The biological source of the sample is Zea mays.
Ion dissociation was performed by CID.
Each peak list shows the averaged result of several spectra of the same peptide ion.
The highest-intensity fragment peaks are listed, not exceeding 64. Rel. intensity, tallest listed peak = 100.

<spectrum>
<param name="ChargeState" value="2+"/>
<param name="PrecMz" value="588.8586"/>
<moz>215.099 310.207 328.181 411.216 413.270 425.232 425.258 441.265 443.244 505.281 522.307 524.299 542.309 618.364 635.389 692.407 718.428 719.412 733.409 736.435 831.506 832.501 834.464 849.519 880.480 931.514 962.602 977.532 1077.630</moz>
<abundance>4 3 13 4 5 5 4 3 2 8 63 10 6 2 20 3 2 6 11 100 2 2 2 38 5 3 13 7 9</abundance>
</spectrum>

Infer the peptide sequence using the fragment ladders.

The precursor at m/z 588.8586, charge 2+, has a neutral mass of 1175.703 Da.

y ions, from the C-terminus, starting at water plus a proton (19.018):
y ion 425.258: +406.240 = an open gap
y ion 522.307: +97.049 = P
y ion 635.389: +113.082 = L/I
y ion 736.435: +101.046 = T
y ion 849.519: +113.084 = L/I
y ion 962.602: +113.083 = L/I
y ion 1077.630: +115.028 = D
Remaining mass between the last y ion and MH+: 99.08 = V

With a proton (1.007) as the starting point, the b ladder from the N-terminus reads:
b2 215.099: +214.092 = tentatively D + V, order unknown
b3 328.181: +113.082 = L/I
b4 441.265: +113.084 = L/I
b5 542.309: +101.044 = T

What the steps support is VDLLTLP[gap 406.240]; they leave the rest open. I and L are not distinguished.

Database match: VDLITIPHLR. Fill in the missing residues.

HLR accounts for the 406.240 gap (calc. 406.244).
The peptide's calculated mass is 1175.703 Da.

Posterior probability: 99%
Peak annotations: y6 736.435, y4 522.307, y7 849.519, y5 635.389, b3 328.181, y8 962.602, b5-H2O 524.299, y9 1077.630, y4-NH3 505.281, b5 542.309, y6-NH3 719.412, a4 413.270, b2 215.099, y3 425.258, b4 441.265, y6-H2O 718.428, y7-NH3 832.501, y5-NH3 618.364, y7-H2O 831.506, int. DLIT 443.244